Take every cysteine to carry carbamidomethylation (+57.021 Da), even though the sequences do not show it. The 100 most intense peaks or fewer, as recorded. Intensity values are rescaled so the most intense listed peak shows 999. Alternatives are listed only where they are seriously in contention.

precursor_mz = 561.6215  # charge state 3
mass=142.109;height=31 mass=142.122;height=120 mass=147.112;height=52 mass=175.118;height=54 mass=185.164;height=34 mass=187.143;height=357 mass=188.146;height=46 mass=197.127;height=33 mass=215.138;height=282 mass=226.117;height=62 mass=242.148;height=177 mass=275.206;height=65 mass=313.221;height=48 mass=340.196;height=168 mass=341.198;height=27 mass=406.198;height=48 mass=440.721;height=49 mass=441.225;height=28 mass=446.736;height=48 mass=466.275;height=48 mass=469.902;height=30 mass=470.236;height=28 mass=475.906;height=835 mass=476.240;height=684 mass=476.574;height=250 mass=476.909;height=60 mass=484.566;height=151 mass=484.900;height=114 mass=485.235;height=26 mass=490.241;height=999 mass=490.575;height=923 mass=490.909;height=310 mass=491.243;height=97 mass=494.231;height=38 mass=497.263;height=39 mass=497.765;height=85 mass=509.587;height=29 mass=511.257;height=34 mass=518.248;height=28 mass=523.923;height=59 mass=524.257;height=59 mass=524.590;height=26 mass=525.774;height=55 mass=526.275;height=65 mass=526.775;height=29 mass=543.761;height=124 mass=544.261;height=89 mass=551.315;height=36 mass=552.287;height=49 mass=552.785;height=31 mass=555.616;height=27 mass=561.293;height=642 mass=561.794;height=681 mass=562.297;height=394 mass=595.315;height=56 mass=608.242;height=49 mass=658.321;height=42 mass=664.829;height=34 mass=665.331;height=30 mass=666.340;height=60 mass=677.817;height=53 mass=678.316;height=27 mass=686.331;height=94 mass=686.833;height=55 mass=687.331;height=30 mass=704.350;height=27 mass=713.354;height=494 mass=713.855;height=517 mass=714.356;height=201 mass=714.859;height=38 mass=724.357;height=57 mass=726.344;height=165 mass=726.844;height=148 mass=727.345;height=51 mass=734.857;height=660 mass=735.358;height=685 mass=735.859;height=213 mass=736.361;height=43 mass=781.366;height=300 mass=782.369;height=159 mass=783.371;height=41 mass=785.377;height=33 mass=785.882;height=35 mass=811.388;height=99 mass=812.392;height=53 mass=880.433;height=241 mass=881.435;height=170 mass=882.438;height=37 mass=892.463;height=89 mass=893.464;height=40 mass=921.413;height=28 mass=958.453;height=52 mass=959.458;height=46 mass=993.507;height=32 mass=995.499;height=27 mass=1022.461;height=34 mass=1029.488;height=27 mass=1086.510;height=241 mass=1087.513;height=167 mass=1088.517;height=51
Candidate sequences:
1. ITPGAR(cit)GAFSEEYKR	0.90
Mods: citrullination on R6
Chemical formula: C74H115N21O24
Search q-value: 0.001
Protein match: 2',3'-cyclic-nucleotide 3'-phosphodiesterase (CNP, P09543)
Stretches of unproven order: G4-R6, Y13-K14
Peak assignments:
mz,ion
175.12,y1
187.14,a2
188.15,a2 isotope
197.13,b2-H2O
215.14,b2
226.12,int PGA
406.20,y6 2+
466.28,y3
490.24,y13 3+
490.58,y13 3+ isotope
490.91,y13 3+ 2nd isotope
491.24,y13 3+ 3rd isotope
511.26,int PGAR(cit)GA
523.92,y14 3+
524.26,y14 3+ isotope
524.59,y14 3+ 2nd isotope
543.76,y9 2+
544.26,y9 2+ isotope
555.62,prec-H2O 3+
595.32,y4
677.82,y12-NH3 2+
678.32,y12-NH3 2+ isotope
686.33,y12 2+
686.83,y12 2+ isotope
687.33,y12 2+ 2nd isotope
724.36,y5
726.34,y13-NH3 2+
726.84,y13-NH3 2+ isotope
727.35,y13-NH3 2+ 2nd isotope
734.86,y13 2+
735.36,y13 2+ isotope
735.86,y13 2+ 2nd isotope
736.36,y13 2+ 3rd isotope
785.38,y14 2+
785.88,y14 2+ isotope
811.39,y6
812.39,y6 isotope
958.45,y7
959.46,y7 isotope
1029.49,y8
1086.51,y9
1087.51,y9 isotope
1088.52,y9 2nd isotope

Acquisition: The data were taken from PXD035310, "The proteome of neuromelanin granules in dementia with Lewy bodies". The sample material stems from Homo sapiens. Digestion enzyme: trypsin. MS instrument: Orbitrap Fusion Lumos | fragmentation: HCD.